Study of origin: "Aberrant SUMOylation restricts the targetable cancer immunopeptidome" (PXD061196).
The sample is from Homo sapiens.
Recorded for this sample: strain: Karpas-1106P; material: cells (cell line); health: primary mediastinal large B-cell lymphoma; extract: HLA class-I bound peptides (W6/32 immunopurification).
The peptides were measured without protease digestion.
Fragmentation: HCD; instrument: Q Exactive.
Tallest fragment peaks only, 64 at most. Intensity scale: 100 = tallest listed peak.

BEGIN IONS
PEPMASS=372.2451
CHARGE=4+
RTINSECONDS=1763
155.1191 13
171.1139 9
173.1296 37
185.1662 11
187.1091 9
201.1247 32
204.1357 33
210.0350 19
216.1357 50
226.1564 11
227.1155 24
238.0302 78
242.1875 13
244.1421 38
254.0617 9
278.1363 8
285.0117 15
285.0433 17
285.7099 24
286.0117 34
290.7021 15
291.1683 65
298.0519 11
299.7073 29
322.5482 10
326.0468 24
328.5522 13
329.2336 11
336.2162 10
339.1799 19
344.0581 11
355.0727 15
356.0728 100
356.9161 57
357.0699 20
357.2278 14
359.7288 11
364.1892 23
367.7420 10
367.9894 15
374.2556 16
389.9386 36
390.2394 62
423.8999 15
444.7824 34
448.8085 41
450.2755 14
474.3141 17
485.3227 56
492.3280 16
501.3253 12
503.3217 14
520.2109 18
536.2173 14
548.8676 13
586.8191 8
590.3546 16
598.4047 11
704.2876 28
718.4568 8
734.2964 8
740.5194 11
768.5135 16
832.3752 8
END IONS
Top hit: SRIKLGLKSLVSKG
Estimated probability: 0.95
Elemental formula: C66H124N20O18 | Calculated mass: 1484.9402 Da | Precursor mass error: +7.4 ppm | Share of listed intensity explained: 51% | Backbone bonds with an ion: 10 of 13 | Precursor neutral mass: 1484.951 Da | Residues whose order the peaks leave open: S1-R2, G6-L7, K13-G14
Peak assignments:
| m/z | ion |
|---|---|
| 204.1357 | y2 +KG |
| 291.1683 | y3 +S |
| 390.2394 | y4 +V |
| 503.3217 | y5 +L |
| 590.3546 | y6 +S |
| 718.4568 | y7 +K |
| 359.7288 | y7++ |
| 444.7824 | y9++ +GL |
| 501.3253 | y10++ +L |
| 244.1421 | b2 +SR |
| 357.2278 | b3 +I |
| 485.3227 | b4 +K |
| 598.4047 | b5 +L |
| 299.7073 | b5++ |
| 768.5135 | b7 +GL |
| 448.8085 | b8++ +K |
| 492.3280 | b9++ +S |
| 328.5522 | b9+++ |
| 548.8676 | b10++ +L |
| 187.1091 | y2-NH3 |
| 227.1155 | b2-NH3 |
| 290.7021 | b5-H2O++ |
| 329.2336 | a3 |
| 740.5194 | a7 |
| 367.7420 | p-H2O++++ |
| 367.9894 | p-NH3++++ |
| 171.1139 | LG internal |
| 173.1296 | SL-CO internal |
| 201.1247 | SL internal |
| 216.1357 | KS internal |
| 242.1875 | IK internal |